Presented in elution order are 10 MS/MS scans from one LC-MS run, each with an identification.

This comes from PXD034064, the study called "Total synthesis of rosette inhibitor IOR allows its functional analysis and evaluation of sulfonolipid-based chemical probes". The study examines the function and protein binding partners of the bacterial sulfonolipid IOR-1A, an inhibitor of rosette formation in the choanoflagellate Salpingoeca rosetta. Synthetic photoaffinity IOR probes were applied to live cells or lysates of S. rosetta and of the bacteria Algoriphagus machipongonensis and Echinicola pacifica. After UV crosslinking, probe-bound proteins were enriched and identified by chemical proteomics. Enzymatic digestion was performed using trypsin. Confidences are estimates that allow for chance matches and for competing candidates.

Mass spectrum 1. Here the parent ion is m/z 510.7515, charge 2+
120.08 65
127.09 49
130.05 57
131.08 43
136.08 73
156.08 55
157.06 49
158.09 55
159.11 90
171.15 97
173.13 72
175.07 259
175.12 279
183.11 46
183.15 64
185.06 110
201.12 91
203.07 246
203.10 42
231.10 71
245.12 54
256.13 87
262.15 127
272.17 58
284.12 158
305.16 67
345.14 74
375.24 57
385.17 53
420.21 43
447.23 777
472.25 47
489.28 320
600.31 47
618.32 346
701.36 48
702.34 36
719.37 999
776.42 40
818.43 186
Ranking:
1) DSVTENISR | 0.99
Modified residues: none
Taxon: Salpingoeca rosetta
Measured neutral mass: 1019.488 Da
Peaks accounted for: 175.12: y1 +R | 262.15: y2 +S | 375.24: y3 +I | 489.28: y4 +N | 618.32: y5 +E | 719.37: y6 +T | 818.43: y7 +V | 203.07: b2 +DS | 158.09: y1-17 | 245.12: y2-17 | 472.25: y4-17 | 600.31: y5-18 | 701.36: y6-18 | 702.34: y6-17 | 185.06: b2-18 | 284.12: b3-18 | 385.17: b4-18 | 175.07: a2 | 173.13: int VT-28 | 183.11: int VT-18 | 201.12: int VT | 203.10: int TE-28 | 231.10: int TE | 345.14: int TEN

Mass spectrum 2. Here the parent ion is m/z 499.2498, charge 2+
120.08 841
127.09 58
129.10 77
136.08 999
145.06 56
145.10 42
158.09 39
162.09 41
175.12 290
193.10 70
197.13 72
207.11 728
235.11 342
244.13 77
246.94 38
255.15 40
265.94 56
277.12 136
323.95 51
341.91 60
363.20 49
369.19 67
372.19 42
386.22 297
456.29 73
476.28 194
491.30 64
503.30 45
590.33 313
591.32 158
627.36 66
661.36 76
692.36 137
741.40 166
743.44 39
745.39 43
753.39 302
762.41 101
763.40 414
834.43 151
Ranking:
1) YAATDLSTR | 0.99
Modified residues: none
Taxon: Salpingoeca rosetta
Measured neutral mass: 996.485 Da
Peaks accounted for: 175.12: y1 +R | 363.20: y3 +ST | 476.28: y4 +L | 692.36: y6 +TD | 763.40: y7 +A | 834.43: y8 +A | 235.11: b2 +YA | 158.09: y1-17 | 745.39: y7-18 | 207.11: a2 | 244.13: int AAT | 136.08: imm(Y)

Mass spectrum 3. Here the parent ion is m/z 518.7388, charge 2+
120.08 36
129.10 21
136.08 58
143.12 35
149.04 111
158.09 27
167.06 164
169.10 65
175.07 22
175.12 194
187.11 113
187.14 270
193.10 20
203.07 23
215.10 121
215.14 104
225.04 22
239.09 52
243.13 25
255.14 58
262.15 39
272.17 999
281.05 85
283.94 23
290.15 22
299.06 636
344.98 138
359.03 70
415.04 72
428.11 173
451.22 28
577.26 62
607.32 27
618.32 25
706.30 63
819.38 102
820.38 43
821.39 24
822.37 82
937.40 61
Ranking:
1) VDSSNFDPR | 0.99
Modified residues: none
Taxon: Salpingoeca rosetta
Measured neutral mass: 1035.463 Da
Peaks accounted for: 175.12: y1 +R | 272.17: y2 +P | 822.37: y7 | 937.40: y8 +D | 215.10: b2 +VD | 158.09: y1-17 | 255.14: y2-17 | 187.11: a2 | 120.08: imm(F)

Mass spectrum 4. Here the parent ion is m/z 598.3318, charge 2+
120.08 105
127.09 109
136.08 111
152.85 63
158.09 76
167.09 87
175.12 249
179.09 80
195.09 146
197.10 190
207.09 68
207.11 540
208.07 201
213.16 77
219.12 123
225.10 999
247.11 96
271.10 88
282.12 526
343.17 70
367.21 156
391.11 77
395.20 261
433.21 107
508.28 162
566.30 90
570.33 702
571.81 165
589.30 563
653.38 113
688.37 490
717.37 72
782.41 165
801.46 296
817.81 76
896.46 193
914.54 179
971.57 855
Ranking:
1) SHGLLVGVGGSGR | 0.99
Modified residues: none
Taxon: Salpingoeca rosetta
Measured neutral mass: 1194.649 Da
Peaks accounted for: 175.12: y1 +R | 433.21: y5 | 589.30: y7 +GV | 688.37: y8 +V | 801.46: y9 +L | 914.54: y10 +L | 971.57: y11 +G | 225.10: b2 +SH | 282.12: b3 +G | 395.20: b4 +L | 158.09: y1-17 | 207.09: b2-18 | 197.10: a2 | 367.21: a4 | 167.09: int HG-28 | 195.09: int HG | 213.16: int LV

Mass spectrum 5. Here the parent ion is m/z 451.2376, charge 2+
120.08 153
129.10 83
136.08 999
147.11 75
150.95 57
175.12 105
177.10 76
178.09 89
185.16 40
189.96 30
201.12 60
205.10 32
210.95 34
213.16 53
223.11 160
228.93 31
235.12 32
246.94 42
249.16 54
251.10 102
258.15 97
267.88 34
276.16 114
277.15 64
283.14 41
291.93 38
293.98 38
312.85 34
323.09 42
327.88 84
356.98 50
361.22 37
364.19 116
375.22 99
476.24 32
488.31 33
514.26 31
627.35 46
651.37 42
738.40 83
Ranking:
1) YSYLVEK | 0.99
Modified residues: none
Taxon: Salpingoeca rosetta
Measured neutral mass: 900.461 Da
Peaks accounted for: 147.11: y1 +K | 276.16: y2 +E | 375.22: y3 +V | 488.31: y4 +L | 651.37: y5 +Y | 738.40: y6 +S | 251.10: b2 +YS | 129.10: y1-18 | 258.15: y2-18 | 223.11: a2 | 185.16: int LV-28 | 213.16: int LV | 249.16: int YL-28 | 277.15: int YL | 364.19: int SYL | 136.08: imm(Y)

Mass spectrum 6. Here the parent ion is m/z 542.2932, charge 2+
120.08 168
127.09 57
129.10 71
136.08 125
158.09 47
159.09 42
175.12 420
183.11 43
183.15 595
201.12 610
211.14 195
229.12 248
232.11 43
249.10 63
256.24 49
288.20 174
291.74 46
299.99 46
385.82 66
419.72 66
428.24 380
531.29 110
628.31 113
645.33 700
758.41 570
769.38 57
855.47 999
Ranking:
1) VEPLNNELR | 0.99
Modified residues: none
Taxon: Salpingoeca rosetta
Measured neutral mass: 1082.572 Da
Peaks accounted for: 175.12: y1 +R | 288.20: y2 +L | 531.29: y4 +NE | 645.33: y5 +N | 758.41: y6 +L | 855.47: y7 +P | 428.24: y7^2+ | 229.12: b2 +VE | 158.09: y1-17 | 628.31: y5-17 | 419.72: y7-17^2+ | 201.12: a2 | 183.15: int PL-28 | 211.14: int PL

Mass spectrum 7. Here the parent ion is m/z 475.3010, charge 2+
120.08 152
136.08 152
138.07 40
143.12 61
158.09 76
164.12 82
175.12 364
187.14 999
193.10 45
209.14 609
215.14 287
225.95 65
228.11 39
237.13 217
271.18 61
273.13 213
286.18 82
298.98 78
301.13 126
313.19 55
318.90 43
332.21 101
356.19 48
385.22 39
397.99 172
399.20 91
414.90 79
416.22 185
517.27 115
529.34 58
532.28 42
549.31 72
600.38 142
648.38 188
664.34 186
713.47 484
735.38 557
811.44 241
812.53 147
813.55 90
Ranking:
1) HVLAAGILR | 0.99
Modified residues: none
Measured neutral mass: 948.587 Da
Peaks accounted for: 175.12: y1 +R | 529.34: y5 | 600.38: y6 +A | 713.47: y7 +L | 812.53: y8 +V | 237.13: b2 +HV | 549.31: b6 | 158.09: y1-17 | 271.18: y2-17 | 332.21: b3-18 | 209.14: a2 | 313.19: int LAAG

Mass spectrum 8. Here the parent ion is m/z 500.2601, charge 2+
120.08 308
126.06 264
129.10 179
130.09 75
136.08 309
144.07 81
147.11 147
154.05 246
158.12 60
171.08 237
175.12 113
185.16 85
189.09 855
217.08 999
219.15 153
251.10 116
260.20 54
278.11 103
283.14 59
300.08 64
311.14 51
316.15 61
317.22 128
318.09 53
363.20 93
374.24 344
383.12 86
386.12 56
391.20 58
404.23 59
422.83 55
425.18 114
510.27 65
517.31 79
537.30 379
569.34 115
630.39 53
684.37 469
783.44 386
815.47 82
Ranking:
1) SEVFYGGIK | 0.99
Modified residues: none
Taxon: Salpingoeca rosetta
Measured neutral mass: 998.506 Da
Peaks accounted for: 147.11: y1 +K | 260.20: y2 +I | 317.22: y3 +G | 374.24: y4 +G | 537.30: y5 +Y | 684.37: y6 +F | 783.44: y7 +V | 217.08: b2 +SE | 316.15: b3 +V | 129.10: y1-18 | 130.09: y1-17 | 189.09: a2 | 278.11: int YGG | 283.14: int FY-28 | 311.14: int FY | 391.20: int YGGI | 425.18: int FYGG | 120.08: imm(F) | 136.08: imm(Y)

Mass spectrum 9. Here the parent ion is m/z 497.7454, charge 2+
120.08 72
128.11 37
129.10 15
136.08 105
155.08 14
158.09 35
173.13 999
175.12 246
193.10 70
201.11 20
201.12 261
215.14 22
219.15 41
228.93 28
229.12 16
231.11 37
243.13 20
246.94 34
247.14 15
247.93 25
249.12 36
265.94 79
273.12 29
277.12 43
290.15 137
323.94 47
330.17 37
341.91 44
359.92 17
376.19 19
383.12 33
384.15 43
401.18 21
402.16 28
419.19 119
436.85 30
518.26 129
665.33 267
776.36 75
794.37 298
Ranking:
1) SLEFVEDR | 0.99
Modified residues: none
Taxon: Salpingoeca rosetta
Measured neutral mass: 993.476 Da
Peaks accounted for: 175.12: y1 +R | 290.15: y2 +D | 419.19: y3 +E | 518.26: y4 +V | 665.33: y5 +F | 794.37: y6 +E | 201.12: b2 +SL | 330.17: b3 +E | 158.09: y1-17 | 273.12: y2-17 | 401.18: y3-18 | 402.16: y3-17 | 776.36: y6-18 | 173.13: a2 | 215.14: int LE-28 | 219.15: int FV-28 | 229.12: int VE | 243.13: int LE | 247.14: int FV | 249.12: int EF-28 | 277.12: int EF | 376.19: int EFV | 120.08: imm(F)

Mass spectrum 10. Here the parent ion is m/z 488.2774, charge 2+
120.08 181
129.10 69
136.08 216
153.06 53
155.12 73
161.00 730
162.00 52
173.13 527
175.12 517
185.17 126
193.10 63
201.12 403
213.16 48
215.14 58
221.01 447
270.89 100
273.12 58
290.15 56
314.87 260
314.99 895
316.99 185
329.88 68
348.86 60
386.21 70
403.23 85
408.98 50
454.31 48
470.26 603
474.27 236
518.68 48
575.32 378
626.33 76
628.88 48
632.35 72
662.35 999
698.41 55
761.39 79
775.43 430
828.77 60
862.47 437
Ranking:
1) LSISTALDR | 0.99
Modified residues: none
Taxon: Salpingoeca rosetta
Measured neutral mass: 974.540 Da
Peaks accounted for: 175.12: y1 +R | 290.15: y2 +D | 403.23: y3 +L | 474.27: y4 +A | 575.32: y5 +T | 662.35: y6 +S | 775.43: y7 +I | 862.47: y8 +S | 201.12: b2 +LS | 273.12: y2-17 | 386.21: y3-17 | 173.13: a2